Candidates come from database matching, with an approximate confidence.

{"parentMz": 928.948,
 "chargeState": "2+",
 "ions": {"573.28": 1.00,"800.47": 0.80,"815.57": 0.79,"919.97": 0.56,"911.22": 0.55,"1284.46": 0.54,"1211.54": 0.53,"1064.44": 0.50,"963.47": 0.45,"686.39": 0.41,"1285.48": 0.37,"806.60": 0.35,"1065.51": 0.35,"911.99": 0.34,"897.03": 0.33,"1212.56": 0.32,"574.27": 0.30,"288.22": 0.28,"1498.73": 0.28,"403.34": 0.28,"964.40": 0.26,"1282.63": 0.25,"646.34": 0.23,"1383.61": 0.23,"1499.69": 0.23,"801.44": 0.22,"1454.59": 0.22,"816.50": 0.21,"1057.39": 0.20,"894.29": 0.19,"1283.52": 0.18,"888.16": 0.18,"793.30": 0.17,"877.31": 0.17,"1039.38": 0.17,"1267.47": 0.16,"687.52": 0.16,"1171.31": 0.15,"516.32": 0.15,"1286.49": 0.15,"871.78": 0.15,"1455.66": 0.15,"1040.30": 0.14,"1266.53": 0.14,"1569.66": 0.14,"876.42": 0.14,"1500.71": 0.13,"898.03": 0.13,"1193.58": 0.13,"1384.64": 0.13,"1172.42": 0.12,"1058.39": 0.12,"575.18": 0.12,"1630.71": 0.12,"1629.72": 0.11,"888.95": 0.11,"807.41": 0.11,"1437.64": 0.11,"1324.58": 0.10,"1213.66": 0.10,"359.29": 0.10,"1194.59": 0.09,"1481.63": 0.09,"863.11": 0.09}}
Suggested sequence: NIMDTAM(+15.99)TYNLGLDLR
Match probability: 99%
Mods: oxidation on M7; Molecular formula: C78H129N21O27S2; Monoisotopic mass: 1855.8808 Da; Share of listed intensity explained: 80%; Order not shown by the fragments: N1-I2, L15-R16
Interpreted peaks: 288.22: y_2 | 359.29: b_3 | 403.34: y_3 | 516.32: y_4 | 573.28: y_5 | 574.27: y_5 isotope | 575.18: b_5 | 646.34: b_6 | 686.39: y_6 | 687.52: y_6 isotope | 793.30: b_7 | 800.47: y_7 | 801.44: y_7 isotope | 815.57: y_14(2+) | 876.42: b_8-H2O | 877.31: b_8-NH3 | 894.29: b_8 | 919.97: p-H2O(2+) | 963.47: y_8 | 964.40: y_8 isotope | 1039.38: b_9-H2O | 1057.39: b_9 | 1058.39: b_9 isotope | 1064.44: y_9 | 1065.51: y_9 isotope | 1171.31: b_10 | 1172.42: b_10 isotope | 1193.58: y_10-H2O | 1211.54: y_10 | 1212.56: y_10 isotope | 1266.53: b_11-H2O | 1267.47: b_11-NH3 | 1282.63: y_11 | 1283.52: y_11 isotope | 1284.46: b_11 | 1285.48: b_11 isotope | 1324.58: b_12-NH3 | 1383.61: y_12 | 1384.64: y_12 isotope | 1437.64: b_13-NH3 | 1454.59: b_13 | 1455.66: b_13 isotope | 1481.63: y_13-NH3 | 1498.73: y_13 | 1499.69: y_13 isotope | 1569.66: b_14 | 1629.72: y_14 | 1630.71: y_14 isotope

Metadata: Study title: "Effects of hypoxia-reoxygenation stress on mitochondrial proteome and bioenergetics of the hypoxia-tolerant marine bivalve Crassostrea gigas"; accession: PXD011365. The material is from Magallana gigas. Conditions of this sample: material: gill mitochondria; extract: phosphoprotein-enriched mitochondrial proteins. Digest: trypsin. Low-resolution MS/MS; allow 0.5 m/z on fragment masses.